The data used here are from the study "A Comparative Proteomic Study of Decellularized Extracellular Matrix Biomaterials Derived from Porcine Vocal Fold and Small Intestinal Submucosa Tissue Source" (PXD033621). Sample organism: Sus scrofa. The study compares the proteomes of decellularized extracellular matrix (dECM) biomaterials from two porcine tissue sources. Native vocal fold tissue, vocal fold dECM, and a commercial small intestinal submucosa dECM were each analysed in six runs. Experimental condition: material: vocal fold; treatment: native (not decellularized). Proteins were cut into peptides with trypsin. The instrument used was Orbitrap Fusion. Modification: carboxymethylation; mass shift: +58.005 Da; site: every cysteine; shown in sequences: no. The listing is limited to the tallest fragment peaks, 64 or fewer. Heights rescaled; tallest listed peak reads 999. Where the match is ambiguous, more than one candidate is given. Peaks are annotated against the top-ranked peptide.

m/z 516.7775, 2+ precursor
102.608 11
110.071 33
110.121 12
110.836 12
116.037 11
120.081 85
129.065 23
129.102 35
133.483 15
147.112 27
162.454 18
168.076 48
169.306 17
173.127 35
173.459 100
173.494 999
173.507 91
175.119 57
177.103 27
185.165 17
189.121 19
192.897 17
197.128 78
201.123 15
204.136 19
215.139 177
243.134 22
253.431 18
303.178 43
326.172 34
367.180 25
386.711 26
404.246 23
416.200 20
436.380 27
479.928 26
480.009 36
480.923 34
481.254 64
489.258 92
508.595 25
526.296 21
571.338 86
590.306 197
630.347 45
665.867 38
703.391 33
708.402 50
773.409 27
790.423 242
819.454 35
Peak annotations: 175.119 (y1 +R) | 303.178 (y2 +Q) | 489.258 (y3 +W) | 590.306 (y4 +T) | 703.391 (y5 +L) | 790.423 (y6 +S) | 243.134 (b2 +EI) | 386.711 (y6-H2O²⁺) | 215.139 (a2)
Best match: EISLTWQR
Reliability: 0.65
Also possible: ELSLTWQR (prob. 0.30)
The I/L forms fit the peaks equally well.